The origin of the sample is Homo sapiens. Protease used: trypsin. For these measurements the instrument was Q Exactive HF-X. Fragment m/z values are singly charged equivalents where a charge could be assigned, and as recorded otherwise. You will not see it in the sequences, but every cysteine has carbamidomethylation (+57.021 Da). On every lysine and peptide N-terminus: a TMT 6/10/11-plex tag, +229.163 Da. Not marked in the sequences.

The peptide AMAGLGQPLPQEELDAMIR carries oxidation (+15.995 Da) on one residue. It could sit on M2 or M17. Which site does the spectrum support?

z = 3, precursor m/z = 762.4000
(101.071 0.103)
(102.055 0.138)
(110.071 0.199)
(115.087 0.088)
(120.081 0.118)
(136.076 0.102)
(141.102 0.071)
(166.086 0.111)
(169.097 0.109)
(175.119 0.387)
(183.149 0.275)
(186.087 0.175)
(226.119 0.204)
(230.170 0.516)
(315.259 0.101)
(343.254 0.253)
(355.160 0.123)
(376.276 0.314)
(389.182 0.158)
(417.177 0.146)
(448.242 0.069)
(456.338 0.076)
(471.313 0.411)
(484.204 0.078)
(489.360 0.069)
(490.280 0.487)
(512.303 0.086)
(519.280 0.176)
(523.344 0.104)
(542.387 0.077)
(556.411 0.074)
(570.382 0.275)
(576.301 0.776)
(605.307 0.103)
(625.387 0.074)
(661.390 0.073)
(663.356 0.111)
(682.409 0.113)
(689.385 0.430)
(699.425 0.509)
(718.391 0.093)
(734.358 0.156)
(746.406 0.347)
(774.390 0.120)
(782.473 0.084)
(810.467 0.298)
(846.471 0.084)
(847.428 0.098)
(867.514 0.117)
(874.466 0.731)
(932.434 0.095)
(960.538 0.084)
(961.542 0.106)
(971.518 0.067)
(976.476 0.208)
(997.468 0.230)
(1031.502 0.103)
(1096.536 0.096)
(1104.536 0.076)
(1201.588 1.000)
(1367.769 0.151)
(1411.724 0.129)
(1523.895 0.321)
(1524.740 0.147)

The location is M2: AM[Oxidation]AGLGQPLPQEELDAMIR. The evidence from b4 at 576.301, b7 at 874.466 and y10 at 1201.588 fits M2 and not M17.

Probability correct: 99%
What each peak is:
175.119  y1
490.280  y4
605.307  y5
718.391  y6
847.428  y7
976.476  y8
1104.536  y9
1201.588  y10
1411.724  y12
448.242  b2
519.280  b3
576.301  b4
689.385  b5
746.406  b6
874.466  b7
971.518  b8
512.303  b4-CH4SO
625.387  b5-CH4SO
682.409  b6-CH4SO
810.467  b7-CH4SO
661.390  a5
846.471  a7
186.087  int(GQ)
226.119  int(QP)
355.160  int(PQE)
389.182  int(M[Oxidation]AGL)
484.204  int(PQEE)
101.071  imm. Q
102.055  imm. E
230.170  cleaved tag